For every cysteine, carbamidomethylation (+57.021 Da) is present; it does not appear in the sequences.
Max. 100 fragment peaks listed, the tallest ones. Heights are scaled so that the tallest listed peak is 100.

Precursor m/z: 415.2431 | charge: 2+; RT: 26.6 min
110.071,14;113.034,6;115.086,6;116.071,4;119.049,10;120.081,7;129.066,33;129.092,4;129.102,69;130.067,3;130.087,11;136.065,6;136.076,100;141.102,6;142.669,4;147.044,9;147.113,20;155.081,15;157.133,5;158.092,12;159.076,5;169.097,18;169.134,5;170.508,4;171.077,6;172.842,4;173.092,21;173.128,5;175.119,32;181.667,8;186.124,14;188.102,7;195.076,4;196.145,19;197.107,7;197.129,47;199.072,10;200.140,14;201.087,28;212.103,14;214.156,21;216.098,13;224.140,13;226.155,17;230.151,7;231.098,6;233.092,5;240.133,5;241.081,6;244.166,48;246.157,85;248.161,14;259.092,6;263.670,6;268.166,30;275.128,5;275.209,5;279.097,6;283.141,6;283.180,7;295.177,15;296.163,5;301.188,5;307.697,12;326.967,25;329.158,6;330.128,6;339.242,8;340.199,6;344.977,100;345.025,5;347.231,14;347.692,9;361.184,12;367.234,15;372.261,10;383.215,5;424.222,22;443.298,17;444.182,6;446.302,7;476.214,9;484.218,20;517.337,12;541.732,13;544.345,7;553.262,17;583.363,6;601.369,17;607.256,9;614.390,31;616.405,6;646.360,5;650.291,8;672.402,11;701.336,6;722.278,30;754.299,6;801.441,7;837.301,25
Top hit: TNPAVVTK [90%]
Elemental formula: C36H64N10O12
Protein: Probable oxidoreductase (Rv2776c, O86347)
Location: 4-11
Observed mass: 828.472 Da
Residues whose order the peaks leave open: T1-N2
Peaks accounted for:
129.102: y1-H2O
130.087: y1-NH3
147.113: y1
188.102: a2
199.072: b2-NH3
216.098: b2
230.151: y2-H2O
248.161: y2
307.697: y6^2+
347.231: y3
446.302: y4
517.337: y5
614.390: y6
Probable second peptide in the scan: QIAEEAGTAKPK [z=3] - y2 244.166, y3 372.261, y4 443.298, y5 544.345, y6 601.369, y7 672.402

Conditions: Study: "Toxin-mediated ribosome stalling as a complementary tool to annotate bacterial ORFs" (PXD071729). The biological source of the sample is Mycobacterium tuberculosis H37Rv. Protease used: trypsin. Mass spectrometer: Orbitrap Eclipse.